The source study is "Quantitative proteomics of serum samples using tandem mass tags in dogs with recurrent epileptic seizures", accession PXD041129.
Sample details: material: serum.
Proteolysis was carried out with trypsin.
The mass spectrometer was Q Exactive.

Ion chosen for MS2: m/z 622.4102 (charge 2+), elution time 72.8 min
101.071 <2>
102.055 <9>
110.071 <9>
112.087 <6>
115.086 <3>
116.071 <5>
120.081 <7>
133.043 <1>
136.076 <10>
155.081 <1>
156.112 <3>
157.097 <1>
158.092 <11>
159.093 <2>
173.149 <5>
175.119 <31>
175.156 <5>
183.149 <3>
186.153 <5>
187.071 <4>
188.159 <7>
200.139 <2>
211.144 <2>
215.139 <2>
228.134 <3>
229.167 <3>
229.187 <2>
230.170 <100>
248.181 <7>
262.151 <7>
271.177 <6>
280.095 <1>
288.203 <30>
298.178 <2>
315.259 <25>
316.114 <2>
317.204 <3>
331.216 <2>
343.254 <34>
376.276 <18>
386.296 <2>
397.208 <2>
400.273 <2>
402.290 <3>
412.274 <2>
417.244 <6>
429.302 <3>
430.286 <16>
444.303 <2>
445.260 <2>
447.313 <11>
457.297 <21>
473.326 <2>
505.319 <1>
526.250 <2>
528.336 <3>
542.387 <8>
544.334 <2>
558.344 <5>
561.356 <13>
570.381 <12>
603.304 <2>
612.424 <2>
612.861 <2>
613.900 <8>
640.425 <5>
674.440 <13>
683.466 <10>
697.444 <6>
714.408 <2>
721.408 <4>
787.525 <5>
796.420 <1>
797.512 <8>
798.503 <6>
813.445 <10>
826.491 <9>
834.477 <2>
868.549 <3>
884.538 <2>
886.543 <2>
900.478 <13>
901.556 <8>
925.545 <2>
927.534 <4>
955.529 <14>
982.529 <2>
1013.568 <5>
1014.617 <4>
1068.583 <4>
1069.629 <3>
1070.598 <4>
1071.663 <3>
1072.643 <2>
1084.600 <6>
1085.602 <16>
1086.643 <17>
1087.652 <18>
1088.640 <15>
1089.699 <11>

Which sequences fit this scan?
(tmt)-LNILNAK(tmt)
Confidence: confident

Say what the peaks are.
y1	376.276
y2	447.313
y3	561.356
y4	674.440
y5	787.525
b1	343.254
b2	457.297
b3	570.381
b4	683.466
b5	797.512
b6	868.549
y2-17	430.286
y3-17	544.334
y6-17	884.538
a1	315.259
a2	429.302
a3	542.387
prec-17(2+)	613.900
tag ion	230.170
Further peaks fit a co-eluting peptide: (tmt)-LSPLGEELR, 2+, precursor 621.87. Ions: y1 175.119, y2 288.203, y3 417.244, b4 640.425, b5 697.444, y7 813.445, b6 826.491, y8 900.478, b7 955.529